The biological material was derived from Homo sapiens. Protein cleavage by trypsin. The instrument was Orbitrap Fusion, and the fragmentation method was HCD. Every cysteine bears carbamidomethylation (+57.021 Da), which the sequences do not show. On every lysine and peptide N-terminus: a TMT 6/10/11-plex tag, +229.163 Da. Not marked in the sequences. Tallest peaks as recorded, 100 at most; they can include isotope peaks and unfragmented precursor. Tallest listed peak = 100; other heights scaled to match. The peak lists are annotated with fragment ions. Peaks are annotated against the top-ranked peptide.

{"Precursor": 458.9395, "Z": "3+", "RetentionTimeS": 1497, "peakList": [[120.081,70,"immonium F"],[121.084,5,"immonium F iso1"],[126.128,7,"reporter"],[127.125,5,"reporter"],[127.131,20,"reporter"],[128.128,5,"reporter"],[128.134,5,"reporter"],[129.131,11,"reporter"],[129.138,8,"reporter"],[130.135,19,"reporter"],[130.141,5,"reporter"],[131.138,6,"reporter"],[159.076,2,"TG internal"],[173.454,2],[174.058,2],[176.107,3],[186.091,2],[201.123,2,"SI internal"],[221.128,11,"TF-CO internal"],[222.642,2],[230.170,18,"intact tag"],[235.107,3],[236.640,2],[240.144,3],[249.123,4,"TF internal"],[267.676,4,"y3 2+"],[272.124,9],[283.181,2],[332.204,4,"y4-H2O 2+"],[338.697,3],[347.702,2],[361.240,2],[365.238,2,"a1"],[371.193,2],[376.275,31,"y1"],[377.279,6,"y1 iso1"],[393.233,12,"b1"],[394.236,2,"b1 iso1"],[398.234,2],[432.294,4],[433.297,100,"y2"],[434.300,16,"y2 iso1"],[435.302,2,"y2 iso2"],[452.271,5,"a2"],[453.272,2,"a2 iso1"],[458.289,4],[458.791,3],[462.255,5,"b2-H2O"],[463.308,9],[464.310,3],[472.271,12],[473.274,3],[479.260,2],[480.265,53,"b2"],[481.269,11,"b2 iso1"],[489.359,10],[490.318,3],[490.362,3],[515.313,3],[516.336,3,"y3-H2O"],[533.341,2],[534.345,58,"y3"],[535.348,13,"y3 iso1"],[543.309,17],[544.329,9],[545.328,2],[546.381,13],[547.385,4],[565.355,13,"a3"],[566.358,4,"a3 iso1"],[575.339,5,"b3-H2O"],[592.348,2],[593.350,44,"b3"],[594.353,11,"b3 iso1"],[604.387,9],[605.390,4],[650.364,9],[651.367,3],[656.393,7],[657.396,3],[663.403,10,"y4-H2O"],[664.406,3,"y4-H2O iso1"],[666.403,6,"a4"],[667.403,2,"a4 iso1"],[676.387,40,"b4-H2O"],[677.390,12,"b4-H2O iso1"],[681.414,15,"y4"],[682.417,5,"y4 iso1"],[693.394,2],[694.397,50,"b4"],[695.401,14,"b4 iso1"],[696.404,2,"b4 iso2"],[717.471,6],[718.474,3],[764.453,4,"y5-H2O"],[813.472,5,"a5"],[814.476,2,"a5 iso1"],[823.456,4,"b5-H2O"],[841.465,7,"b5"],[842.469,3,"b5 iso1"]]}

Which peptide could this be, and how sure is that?
YSITFTGK
Reliability: very high

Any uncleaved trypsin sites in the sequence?
No.

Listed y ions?
y1, y2, y3 and y4.